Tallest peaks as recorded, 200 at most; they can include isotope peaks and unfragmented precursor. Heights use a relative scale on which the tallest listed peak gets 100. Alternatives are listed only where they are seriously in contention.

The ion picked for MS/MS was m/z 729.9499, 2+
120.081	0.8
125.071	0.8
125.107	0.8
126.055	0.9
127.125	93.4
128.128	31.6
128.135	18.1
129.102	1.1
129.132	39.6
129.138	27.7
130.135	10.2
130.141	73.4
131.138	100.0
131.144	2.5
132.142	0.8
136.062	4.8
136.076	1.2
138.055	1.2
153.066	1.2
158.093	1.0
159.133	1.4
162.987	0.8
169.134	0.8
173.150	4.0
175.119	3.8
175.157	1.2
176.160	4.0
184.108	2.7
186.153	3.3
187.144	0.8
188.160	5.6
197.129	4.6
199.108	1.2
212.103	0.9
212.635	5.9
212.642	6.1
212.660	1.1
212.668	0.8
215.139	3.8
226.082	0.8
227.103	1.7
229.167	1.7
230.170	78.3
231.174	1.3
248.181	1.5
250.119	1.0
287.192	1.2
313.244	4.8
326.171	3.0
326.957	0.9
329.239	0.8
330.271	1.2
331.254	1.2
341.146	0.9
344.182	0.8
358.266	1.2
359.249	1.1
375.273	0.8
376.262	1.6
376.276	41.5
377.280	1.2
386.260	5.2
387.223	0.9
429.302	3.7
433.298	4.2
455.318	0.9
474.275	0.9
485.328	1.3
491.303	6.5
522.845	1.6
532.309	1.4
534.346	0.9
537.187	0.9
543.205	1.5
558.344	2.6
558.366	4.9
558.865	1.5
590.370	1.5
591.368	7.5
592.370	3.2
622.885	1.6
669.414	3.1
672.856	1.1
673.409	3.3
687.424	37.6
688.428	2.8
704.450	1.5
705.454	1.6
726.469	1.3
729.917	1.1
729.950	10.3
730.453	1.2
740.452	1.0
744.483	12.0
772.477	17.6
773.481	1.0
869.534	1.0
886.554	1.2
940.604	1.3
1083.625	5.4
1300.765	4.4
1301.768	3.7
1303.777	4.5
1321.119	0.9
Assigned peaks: 376.276 y1+ | 491.303 y2+ | 590.370 y3+ | 687.424 y4+ | 522.845 y5++ | 558.366 y6++ | 622.885 y7++ | 673.409 y8++ | 215.139 b2+ | 344.182 b3+ | 772.477 b5+ | 869.534 b6+ | 1083.625 b8+ | 358.266 y1-H2O+ | 359.249 y1-NH3+ | 474.275 y2-NH3+ | 669.414 y4-H2O+ | 197.129 b2-H2O+ | 326.171 b3-H2O+ | 187.144 a2+ | 744.483 a5+ | 729.950 precursor++ | 558.344 int EAK[TMT6plex] | 230.170 tag ion | 127.125 reporter ion | 128.128 reporter ion | 128.135 reporter ion | 129.132 reporter ion | 129.138 reporter ion | 130.135 reporter ion | 130.141 reporter ion | 131.138 reporter ion | 131.144 reporter ion | 132.142 reporter ion M+1 | 231.174 tag ion M+1 | 377.280 y1+ M+1 | 558.865 y6++ M+1 | 688.428 y4+ M+1 | 730.453 precursor++ M+1 | 773.481 b5+ M+1
What it could be:
- LTEAK[TMT6plex]PVDK[TMT6plex], 99%
PTMs: a TMT 6/10/11-plex tag on K5 and a TMT 6/10/11-plex tag on K9
Protein's organism: Mus musculus
Observed mass: 1457.885 Da
Stretches of unproven order: none

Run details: Species sampled: Mus musculus. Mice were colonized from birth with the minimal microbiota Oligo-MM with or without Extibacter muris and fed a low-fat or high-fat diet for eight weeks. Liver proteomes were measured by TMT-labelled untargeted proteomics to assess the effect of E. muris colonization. Sample details: material: liver. Digestion of the proteins employed trypsin. Instrument used: Q Exactive HF.